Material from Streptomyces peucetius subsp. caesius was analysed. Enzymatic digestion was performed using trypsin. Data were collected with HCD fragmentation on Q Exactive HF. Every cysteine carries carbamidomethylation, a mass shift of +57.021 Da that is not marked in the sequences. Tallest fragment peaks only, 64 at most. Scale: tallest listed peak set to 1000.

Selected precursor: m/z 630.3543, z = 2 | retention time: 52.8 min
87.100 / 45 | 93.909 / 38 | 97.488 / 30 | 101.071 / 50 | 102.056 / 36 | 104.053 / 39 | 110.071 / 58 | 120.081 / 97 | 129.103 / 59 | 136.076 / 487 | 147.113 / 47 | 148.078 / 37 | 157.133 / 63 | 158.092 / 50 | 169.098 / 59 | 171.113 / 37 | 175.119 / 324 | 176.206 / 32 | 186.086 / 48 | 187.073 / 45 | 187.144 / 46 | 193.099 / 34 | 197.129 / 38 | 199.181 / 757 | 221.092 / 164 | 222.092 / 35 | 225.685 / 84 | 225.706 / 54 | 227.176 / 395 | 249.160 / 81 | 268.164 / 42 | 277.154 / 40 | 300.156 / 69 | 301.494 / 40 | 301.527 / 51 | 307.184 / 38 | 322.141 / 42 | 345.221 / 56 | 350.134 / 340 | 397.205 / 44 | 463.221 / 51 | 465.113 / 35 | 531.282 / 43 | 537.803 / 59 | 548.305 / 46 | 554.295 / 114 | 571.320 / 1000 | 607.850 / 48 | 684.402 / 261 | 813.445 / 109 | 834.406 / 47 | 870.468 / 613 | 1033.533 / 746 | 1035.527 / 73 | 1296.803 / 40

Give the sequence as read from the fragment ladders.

Neutral precursor mass: 1258.694 Da, from m/z 630.3543 at charge 2+.

The y series goes from the C-terminus, and its starting value is water plus a proton (19.018):
y1 175.119: +156.101 = R
y? 571.320: +396.201 = a stretch that the mass alone does not identify
y? 684.402: +113.082 = L/I
y? 813.445: +129.043 = E
y? 870.468: +57.023 = G
y? 1033.533: +163.065 = Y
Spacing between the final y ion and MH+: 226.17 = a gap consistent with L/I + L/I

Reading, N- to C-terminus: [226.17 Da]YGEL[396.201 Da]R (unresolved stretches are given as masses). L stands for leucine or isoleucine, which have the same mass.

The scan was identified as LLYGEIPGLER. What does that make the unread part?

The gap of 226.17 is LL, calculated 226.168.
The gap of 396.201 is PGLE, calculated 396.201.
Total: 1258.692 Da calculated, 1258.694 Da from the precursor.

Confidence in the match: 99%
Identified fragments: 571.320 (y5); 199.181 (a2); 1033.533 (y9); 870.468 (y8); 136.076 (imm Y); 227.176 (b2); 350.134 (internal YGE); 175.119 (y1); 684.402 (y6); 221.092 (internal YG); 554.295 (y5-NH3); 813.445 (y7); 249.160 (internal LY-CO); 300.156 (internal GEI); 463.221 (internal LYGE); 158.092 (y1-NH3); 187.073 (internal GE); 397.205 (internal GEIP); 268.164 (internal IPG); 277.154 (internal LY); 171.113 (internal GL); 102.056 (imm E); 193.099 (internal YG-CO)